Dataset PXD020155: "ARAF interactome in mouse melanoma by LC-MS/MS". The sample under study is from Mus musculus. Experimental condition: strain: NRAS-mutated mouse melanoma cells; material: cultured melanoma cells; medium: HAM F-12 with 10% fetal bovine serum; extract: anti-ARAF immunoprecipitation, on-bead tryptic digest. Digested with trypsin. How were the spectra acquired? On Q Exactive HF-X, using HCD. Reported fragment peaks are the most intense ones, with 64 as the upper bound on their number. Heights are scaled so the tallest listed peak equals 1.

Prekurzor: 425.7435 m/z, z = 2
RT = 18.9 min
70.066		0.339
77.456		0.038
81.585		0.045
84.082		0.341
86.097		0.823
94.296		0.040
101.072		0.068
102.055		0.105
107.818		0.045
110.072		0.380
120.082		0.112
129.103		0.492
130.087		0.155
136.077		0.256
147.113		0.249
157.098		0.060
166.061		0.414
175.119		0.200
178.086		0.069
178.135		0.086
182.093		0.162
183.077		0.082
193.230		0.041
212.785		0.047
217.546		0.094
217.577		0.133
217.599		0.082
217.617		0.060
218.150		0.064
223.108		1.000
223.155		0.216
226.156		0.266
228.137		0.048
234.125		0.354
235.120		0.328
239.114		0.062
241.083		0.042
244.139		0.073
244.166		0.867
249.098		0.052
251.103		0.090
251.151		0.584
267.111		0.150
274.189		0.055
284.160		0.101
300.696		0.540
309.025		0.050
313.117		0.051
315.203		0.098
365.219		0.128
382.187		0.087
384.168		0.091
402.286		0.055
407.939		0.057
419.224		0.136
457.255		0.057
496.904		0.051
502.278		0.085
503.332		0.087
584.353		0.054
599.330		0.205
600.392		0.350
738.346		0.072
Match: SYPTKVR
ID confidence: 98%
Alternative assignments: none
Mods: none; Elemental formula: C38H63N11O11; Intensity explained: 29%; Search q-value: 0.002; Precursor neutral mass: 849.472 Da; Residues whose order the peaks leave open: S1-Y2
Annotation:
70.066		0.339 = imm. P
77.456		0.038 = unassigned
81.585		0.045 = unassigned
84.082		0.341 = imm. K-17
86.097		0.823 = unassigned
94.296		0.040 = unassigned
101.072		0.068 = unassigned
102.055		0.105 = unassigned
107.818		0.045 = unassigned
110.072		0.380 = unassigned
120.082		0.112 = unassigned
129.103		0.492 = unassigned
130.087		0.155 = unassigned
136.077		0.256 = imm. Y
147.113		0.249 = unassigned
157.098		0.060 = unassigned
166.061		0.414 = unassigned
175.119		0.200 = y1
178.086		0.069 = unassigned
178.135		0.086 = unassigned
182.093		0.162 = unassigned
183.077		0.082 = unassigned
193.230		0.041 = unassigned
212.785		0.047 = unassigned
217.546		0.094 = unassigned
217.577		0.133 = unassigned
217.599		0.082 = unassigned
217.617		0.060 = unassigned
218.150		0.064 = unassigned
223.108		1.000 = a2
223.155		0.216 = unassigned
226.156		0.266 = unassigned
228.137		0.048 = unassigned
234.125		0.354 = unassigned
235.120		0.328 = unassigned
239.114		0.062 = unassigned
241.083		0.042 = unassigned
244.139		0.073 = unassigned
244.166		0.867 = unassigned
249.098		0.052 = unassigned
251.103		0.090 = b2
251.151		0.584 = unassigned
267.111		0.150 = unassigned
274.189		0.055 = y2
284.160		0.101 = unassigned
300.696		0.540 = y5^2+
309.025		0.050 = unassigned
313.117		0.051 = unassigned
315.203		0.098 = unassigned
365.219		0.128 = unassigned
382.187		0.087 = unassigned
384.168		0.091 = unassigned
402.286		0.055 = y3
407.939		0.057 = unassigned
419.224		0.136 = unassigned
457.255		0.057 = unassigned
496.904		0.051 = unassigned
502.278		0.085 = unassigned
503.332		0.087 = y4
584.353		0.054 = unassigned
599.330		0.205 = unassigned
600.392		0.350 = y5
738.346		0.072 = unassigned